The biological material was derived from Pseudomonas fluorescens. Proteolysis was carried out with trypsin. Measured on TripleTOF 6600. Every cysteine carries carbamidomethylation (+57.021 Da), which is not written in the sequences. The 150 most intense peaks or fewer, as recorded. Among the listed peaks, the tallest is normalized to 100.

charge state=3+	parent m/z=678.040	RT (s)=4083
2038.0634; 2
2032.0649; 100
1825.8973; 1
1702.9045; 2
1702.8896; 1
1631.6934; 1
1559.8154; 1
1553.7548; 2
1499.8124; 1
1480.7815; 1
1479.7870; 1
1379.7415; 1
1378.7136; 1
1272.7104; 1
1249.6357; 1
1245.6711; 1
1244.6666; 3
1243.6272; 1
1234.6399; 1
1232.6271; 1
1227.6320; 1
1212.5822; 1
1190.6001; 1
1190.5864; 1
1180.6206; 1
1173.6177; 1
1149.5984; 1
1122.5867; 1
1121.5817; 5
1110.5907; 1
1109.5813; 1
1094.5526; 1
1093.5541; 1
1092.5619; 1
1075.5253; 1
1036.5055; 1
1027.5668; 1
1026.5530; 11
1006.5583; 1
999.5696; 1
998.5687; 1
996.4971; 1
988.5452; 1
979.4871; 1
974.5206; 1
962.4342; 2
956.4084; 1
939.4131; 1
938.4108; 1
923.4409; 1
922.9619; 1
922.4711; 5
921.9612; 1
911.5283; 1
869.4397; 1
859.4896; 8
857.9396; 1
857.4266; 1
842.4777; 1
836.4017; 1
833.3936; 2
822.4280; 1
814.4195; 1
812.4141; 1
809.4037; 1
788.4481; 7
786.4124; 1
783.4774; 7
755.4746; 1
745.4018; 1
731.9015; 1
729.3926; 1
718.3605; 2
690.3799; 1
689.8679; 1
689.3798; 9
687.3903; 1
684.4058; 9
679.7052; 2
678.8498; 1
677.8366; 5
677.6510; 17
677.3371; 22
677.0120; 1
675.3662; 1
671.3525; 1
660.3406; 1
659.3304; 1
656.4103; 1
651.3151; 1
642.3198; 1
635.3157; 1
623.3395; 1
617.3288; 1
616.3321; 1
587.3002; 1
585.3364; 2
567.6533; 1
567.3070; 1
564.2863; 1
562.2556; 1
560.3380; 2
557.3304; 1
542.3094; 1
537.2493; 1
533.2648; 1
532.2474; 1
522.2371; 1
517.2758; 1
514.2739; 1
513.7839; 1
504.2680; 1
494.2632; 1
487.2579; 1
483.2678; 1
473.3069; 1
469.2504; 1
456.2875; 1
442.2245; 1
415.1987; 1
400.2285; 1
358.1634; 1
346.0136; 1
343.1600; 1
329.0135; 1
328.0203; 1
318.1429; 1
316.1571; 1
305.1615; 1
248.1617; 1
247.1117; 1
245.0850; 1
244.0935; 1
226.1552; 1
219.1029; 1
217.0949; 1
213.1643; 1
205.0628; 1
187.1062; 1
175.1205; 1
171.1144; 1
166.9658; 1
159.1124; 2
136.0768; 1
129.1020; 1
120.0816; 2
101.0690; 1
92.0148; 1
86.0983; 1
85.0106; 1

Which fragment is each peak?
248.1617 is y2, 473.3069 is y4, 560.3380 is y5, 689.3798 is y6, 788.4481 is y7, 859.4896 is y8, 1006.5583 is y9, 1121.5817 is y10, 1249.6357 is y11, 585.3364 is b5, 684.4058 is b6, 783.4774 is b7, 911.5283 is b8, 1026.5530 is b9, 513.7839 is b9^2, 1173.6177 is b10, 1244.6666 is b11, 1559.8154 is b14, 129.1020 is y1-18, 456.2875 is y4-17, 842.4777 is y8-17, 988.5452 is y9-18, 1232.6271 is y11-17, 1227.6320 is b11-17, 656.4103 is a6, 755.4746 is a7, 998.5687 is a9, 343.1600 is VQD internal, 86.0983 is imm L/I, 120.0816 is imm F, 690.3799 is y6 isotope, 999.5696 is a9 isotope, 1122.5867 is y10 isotope, 1245.6711 is b11 isotope

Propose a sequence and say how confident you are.
TDRLVVVQDFAVESPKTK, probability 0.99
Further peaks fit a co-eluting peptide: SVESFTPTALQFTHGAAHK, charge 3, m/z 677.01; its peaks: 187.1062 is b2, 483.2678 is y5, 996.4971 is y9, 1109.5813 is y10, 1180.6206 is y11, 1378.7136 is y13